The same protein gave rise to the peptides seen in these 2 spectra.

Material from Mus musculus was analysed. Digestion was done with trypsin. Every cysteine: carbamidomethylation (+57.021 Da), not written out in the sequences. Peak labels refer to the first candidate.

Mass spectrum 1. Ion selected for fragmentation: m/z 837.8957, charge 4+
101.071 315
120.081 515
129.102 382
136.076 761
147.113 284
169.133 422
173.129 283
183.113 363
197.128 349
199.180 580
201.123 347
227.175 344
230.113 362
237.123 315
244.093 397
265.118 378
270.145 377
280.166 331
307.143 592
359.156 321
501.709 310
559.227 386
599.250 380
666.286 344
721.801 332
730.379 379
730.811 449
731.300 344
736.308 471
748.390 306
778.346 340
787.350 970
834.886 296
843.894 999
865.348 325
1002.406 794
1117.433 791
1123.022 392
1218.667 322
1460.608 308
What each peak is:
147.11 → y1 +K
307.14 → y2 +C
599.25 → y4 +YE
736.31 → y5 +H
865.35 → y6 +E
1002.41 → y7 +H
501.71 → y7++
1117.43 → y8 +N[+0.9840]
559.23 → y8++
666.29 → y10++ +TL
1460.61 → y11 +E
730.81 → y11++
787.35 → y12++ +I
843.89 → y13++ +I
201.12 → b2 +LS
748.39 → b7
129.10 → y1-H2O
721.80 → y11-H2O++
778.35 → y12-H2O++
834.89 → y13-H2O++
183.11 → b2-H2O
270.15 → b3-H2O
730.38 → b7-H2O
173.13 → a2
169.13 → internal PV-CO
197.13 → internal PV
199.18 → internal II-CO
227.18 → internal II
230.11 → internal QT
237.12 → internal TY-CO
244.09 → internal DQ
265.12 → internal TY
101.07 → Q immonium
136.08 → Y immonium
Sequence: LSSPVTYIDQTDDNIIIETLN[+0.9840]HEHYECK
Probability correct: 99%

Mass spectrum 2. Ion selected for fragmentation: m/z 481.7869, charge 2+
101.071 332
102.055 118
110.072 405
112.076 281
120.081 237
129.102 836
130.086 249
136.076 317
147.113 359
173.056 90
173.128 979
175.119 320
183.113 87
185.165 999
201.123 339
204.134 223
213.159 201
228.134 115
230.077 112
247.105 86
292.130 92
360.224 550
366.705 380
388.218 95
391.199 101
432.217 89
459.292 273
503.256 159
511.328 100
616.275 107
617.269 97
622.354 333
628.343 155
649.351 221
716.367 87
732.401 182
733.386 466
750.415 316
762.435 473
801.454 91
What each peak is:
147.11 → y1 +K
204.13 → y2 +G
360.22 → y3 +K[+27.9949]
459.29 → y4 +V
622.35 → y5 +Y
750.42 → y6 +Q
213.16 → b2 +LV
129.10 → y1-H2O
130.09 → y1-NH3
733.39 → y6-NH3
185.17 → a2
391.20 → internal VQY
101.07 → Q immonium
136.08 → Y immonium
Sequence: LVQYVK[+27.9949]GK
Probability correct: 90%

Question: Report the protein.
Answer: Amine oxidase [flavin-containing] A (Maoa, Q64133).

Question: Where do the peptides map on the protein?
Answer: LVQYVKGK (97-104), LSSPVTYIDQTDDNIIIETLNHEHYECK (240-267).

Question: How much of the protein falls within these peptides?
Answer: Out of 526 residues, 36; that is 7%.